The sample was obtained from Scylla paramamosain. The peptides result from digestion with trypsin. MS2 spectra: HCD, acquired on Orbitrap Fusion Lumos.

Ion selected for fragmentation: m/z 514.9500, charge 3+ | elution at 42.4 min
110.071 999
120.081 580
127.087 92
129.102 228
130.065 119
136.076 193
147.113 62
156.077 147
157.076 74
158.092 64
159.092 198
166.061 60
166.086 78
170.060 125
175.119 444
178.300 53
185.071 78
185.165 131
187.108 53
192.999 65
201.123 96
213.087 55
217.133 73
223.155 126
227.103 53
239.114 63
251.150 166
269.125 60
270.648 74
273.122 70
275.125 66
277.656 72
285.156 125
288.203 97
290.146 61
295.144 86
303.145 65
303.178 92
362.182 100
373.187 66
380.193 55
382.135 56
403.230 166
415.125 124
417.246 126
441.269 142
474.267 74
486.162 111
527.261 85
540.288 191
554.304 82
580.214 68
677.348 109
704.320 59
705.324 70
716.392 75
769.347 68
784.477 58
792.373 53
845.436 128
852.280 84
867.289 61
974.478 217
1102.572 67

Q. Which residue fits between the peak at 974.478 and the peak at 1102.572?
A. Subtraction gives 128.094, which matches the residue mass of lysine (K) (128.095).

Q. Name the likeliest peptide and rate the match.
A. {"VIDIKEELEGELR": 0.99}

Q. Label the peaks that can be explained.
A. y1-NH3 (158.092), y1 (175.119), a2 (185.165), y2 (288.203), y3 (417.246), b4 (441.269), y4 (474.267), y6 (716.392), y7 (845.436), y8 (974.478), y9 (1102.572)

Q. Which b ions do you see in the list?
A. b4.